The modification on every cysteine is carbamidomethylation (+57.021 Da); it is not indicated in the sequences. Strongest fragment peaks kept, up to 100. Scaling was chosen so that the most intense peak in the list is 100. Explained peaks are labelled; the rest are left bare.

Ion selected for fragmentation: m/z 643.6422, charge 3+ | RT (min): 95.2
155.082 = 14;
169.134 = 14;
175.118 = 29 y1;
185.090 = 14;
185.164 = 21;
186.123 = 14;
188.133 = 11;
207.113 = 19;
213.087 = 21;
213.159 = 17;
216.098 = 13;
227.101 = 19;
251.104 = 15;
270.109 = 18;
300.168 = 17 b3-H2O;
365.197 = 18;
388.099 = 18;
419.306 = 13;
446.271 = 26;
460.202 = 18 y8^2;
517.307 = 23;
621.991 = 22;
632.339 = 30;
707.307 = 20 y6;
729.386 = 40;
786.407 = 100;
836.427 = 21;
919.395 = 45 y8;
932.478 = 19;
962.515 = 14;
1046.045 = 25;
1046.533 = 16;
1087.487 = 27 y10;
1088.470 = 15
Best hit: GFIGPGVDVPAPDMNTGER
Conf.: 0.60
Alternative assignments: none in contention

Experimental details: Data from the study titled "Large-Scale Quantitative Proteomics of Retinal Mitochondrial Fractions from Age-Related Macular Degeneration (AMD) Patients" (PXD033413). The sample was prepared from Homo sapiens. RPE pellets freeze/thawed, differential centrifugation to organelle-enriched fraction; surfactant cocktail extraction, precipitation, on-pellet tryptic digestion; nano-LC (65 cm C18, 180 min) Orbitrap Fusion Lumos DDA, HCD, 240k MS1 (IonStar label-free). Proteins were digested with trypsin. MS/MS acquired on Orbitrap Fusion Lumos.